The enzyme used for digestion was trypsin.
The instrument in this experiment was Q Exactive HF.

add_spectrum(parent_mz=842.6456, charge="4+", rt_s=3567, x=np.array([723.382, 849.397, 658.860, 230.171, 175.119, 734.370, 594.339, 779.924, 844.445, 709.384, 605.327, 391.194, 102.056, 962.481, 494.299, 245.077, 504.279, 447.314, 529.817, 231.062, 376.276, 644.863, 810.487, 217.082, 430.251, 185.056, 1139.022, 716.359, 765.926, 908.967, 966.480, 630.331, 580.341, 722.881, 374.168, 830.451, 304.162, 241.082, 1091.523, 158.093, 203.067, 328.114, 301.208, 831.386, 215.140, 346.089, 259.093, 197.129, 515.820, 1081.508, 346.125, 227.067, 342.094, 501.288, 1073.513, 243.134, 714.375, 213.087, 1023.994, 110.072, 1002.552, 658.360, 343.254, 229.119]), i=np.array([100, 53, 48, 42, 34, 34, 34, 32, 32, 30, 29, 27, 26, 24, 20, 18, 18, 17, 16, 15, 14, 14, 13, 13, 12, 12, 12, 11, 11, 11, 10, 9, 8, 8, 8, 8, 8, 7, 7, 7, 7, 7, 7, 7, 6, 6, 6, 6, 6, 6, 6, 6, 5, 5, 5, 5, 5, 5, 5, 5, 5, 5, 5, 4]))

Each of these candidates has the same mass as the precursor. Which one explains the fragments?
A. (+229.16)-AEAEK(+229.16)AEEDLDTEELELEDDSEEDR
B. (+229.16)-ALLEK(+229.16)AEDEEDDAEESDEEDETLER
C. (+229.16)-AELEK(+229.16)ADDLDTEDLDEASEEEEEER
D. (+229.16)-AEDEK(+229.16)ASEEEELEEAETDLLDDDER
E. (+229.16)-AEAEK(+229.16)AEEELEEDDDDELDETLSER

The answer is (+229.16)-AEAEK(+229.16)AEEELEEDDDDELDETLSER, option E. Matched b and y fragment ions: 10 for A, 5 for B, 6 for C, 5 for D and 25 for E.

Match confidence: 99%
Fragment assignments: b9^2 = 723.382 | y7 = 849.397 | b8^2 = 658.860 | cleaved tag = 230.171 | y1 = 175.119 | y6 = 734.370 | b7^2 = 594.339 | b10^2 = 779.924 | b11^2 = 844.445 | y5 = 605.327 | y3 = 391.194 | Imm-E = 102.056 | y8 = 962.481 | b5^2 = 494.299 | int. ED = 245.077 | y4 = 504.279 | b6^2 = 529.817 | int. DD = 231.062 | int. SE = 217.082 | b2 = 430.251 | b16^2 = 1139.022 | y6-18 = 716.359 | b12^2 = 908.967 | b13^2 = 966.480 | b4 = 630.331 | y3-17 = 374.168 | y2 = 304.162 | int. EE-18 = 241.082 | y9 = 1091.523 | y1-17 = 158.093 | int. DD-28 = 203.067 | int. DET-18 = 328.114 | b1 = 301.208 | y7-18 = 831.386 | int. TL = 215.140 | int. DDD = 346.089 | int. EE = 259.093 | int. TL-18 = 197.129 | b15^2 = 1081.508 | int. DET = 346.125 | int. ED-18 = 227.067 | b3 = 501.288 | y9-18 = 1073.513 | int. EL = 243.134 | b9-18^2 = 714.375 | b14^2 = 1023.994 | int. LD = 229.119